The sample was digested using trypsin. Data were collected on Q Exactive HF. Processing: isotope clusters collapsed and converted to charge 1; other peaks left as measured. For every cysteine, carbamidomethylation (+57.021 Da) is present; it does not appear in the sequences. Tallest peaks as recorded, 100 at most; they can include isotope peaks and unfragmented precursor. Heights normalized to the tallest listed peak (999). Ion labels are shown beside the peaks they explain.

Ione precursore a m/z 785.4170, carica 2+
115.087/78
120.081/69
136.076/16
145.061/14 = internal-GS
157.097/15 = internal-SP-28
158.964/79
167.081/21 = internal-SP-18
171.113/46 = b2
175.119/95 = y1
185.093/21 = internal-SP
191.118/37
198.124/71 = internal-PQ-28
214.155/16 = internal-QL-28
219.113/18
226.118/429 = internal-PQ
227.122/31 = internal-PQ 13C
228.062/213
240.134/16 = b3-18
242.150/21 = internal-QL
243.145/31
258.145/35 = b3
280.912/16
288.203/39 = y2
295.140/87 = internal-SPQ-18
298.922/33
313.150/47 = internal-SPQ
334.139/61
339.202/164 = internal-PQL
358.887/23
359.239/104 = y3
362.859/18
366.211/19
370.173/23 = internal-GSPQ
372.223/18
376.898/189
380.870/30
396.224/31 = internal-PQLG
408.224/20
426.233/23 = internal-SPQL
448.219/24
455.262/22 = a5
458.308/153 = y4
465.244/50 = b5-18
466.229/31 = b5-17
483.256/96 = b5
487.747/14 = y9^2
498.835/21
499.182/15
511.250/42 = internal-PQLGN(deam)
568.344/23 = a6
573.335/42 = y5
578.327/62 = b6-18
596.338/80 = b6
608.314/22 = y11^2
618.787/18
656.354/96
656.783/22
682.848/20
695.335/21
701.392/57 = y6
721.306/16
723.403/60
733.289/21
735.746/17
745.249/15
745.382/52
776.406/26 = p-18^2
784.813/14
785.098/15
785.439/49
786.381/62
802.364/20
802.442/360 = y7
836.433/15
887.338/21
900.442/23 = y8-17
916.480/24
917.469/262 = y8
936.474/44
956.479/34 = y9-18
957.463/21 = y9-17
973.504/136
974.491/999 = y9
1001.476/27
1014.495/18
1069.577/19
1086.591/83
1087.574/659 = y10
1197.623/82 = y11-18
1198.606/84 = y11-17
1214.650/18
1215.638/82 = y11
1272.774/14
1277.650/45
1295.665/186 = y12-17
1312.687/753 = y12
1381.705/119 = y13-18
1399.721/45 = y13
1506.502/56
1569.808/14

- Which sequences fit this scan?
  LGSPQLGN(deam)TQDVALR
P(correct): 99%
Close rivals: none

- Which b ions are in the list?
  b2, b3, b5 and b6.